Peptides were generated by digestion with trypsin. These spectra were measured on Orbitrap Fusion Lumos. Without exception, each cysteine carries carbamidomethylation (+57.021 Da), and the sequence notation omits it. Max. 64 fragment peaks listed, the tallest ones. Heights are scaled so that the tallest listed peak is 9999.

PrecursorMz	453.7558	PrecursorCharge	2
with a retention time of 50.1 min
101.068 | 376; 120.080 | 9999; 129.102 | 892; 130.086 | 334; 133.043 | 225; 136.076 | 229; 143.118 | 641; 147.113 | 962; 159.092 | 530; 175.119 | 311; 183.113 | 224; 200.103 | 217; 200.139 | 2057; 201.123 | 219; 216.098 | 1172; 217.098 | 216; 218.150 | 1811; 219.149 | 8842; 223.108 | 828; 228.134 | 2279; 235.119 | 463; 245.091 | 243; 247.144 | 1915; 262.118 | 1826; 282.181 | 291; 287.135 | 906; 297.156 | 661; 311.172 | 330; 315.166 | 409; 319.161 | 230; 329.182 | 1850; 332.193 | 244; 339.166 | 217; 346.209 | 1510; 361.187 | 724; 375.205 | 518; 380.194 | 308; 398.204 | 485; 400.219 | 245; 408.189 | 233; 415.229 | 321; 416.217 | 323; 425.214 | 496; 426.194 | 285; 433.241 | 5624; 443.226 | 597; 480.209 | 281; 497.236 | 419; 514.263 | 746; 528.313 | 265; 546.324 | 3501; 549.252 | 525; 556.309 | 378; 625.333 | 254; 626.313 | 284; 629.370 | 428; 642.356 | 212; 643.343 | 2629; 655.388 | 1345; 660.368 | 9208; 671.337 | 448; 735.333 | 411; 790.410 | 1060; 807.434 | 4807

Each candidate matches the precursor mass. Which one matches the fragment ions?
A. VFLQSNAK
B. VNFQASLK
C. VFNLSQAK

VFNLSQAK (C). b and y ion matches: 6 for A, 4 for B and 9 for C.

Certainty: 0.99
Explained peaks:
147.113 y1
218.150 y2
346.209 y3
433.241 y4
546.324 y5
660.368 y6
807.434 y7
247.144 b2
361.187 b3
129.102 y1-18
130.086 y1-17
200.139 y2-18
201.123 y2-17
329.182 y3-17
415.229 y4-18
416.217 y4-17
528.313 y5-18
642.356 y6-18
643.343 y6-17
790.410 y7-17
219.149 a2
200.103 internal QA
216.098 internal SQ
228.134 internal NL
262.118 internal FN
287.135 internal SQA
297.156 internal NLS-18
315.166 internal NLS
375.205 internal FNL
400.219 internal LSQA
443.226 internal NLSQ
120.080 imm F